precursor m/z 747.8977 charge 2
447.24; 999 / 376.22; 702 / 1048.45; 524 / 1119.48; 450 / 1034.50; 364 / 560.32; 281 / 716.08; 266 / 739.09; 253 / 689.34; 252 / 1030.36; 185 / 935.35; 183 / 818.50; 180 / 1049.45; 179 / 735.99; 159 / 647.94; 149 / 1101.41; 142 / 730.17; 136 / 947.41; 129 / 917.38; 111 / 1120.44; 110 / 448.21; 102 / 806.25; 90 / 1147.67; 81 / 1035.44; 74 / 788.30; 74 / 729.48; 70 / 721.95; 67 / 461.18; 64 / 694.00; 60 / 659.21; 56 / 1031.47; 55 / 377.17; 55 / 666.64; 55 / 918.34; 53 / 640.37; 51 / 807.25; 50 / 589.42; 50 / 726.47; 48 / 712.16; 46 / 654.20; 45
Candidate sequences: {"EAFISEEEIAK[+229.1629]": 0.99}
Theoretical neutral mass: 1493.7816 Da; Mass error: -0.5 ppm; Intensity explained: 84%; Protein match: Chromosome alignment-maintaining phosphoprotein 1 (CHAMP1, Q96JM3); Organism: Homo sapiens; Order not fixed by the main ion series: E1-A2
Matched peaks:
| m/z | ion |
|---|---|
| 376.22 | y1 |
| 447.24 | y2 |
| 560.32 | y3 |
| 689.34 | y4 |
| 818.50 | y5 |
| 947.41 | y6 |
| 1034.50 | y7 |
| 1147.67 | y8 |
| 647.94 | y9++ |
| 461.18 | b4 |
| 806.25 | b7 |
| 935.35 | b8 |
| 1048.45 | b9 |
| 1119.48 | b10 |
| 659.21 | b6-H2O |
| 788.30 | b7-H2O |
| 917.38 | b8-H2O |
| 1030.36 | b9-H2O |
| 1101.41 | b10-H2O |
| 739.09 | precursor-H2O++ |
| 377.17 | y1 isotope |
| 448.21 | y2 isotope |
| 807.25 | b7 isotope |
| 1031.47 | b9-H2O isotope |
| 1035.44 | y7 isotope |
| 1049.45 | b9 isotope |
| 1120.44 | b10 isotope |

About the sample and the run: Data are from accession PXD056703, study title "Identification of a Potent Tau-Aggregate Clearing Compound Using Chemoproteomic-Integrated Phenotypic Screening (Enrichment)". Source organism: Homo sapiens. Sample details: strain: SH-SY5Y; material: cell lysate; extract: streptavidin enrichment of probe-labelled proteins. Digestion: trypsin. Spectra from Orbitrap Fusion Lumos, fragmentation method CID. Fragment masses are of low resolution, good to about 0.5 m/z.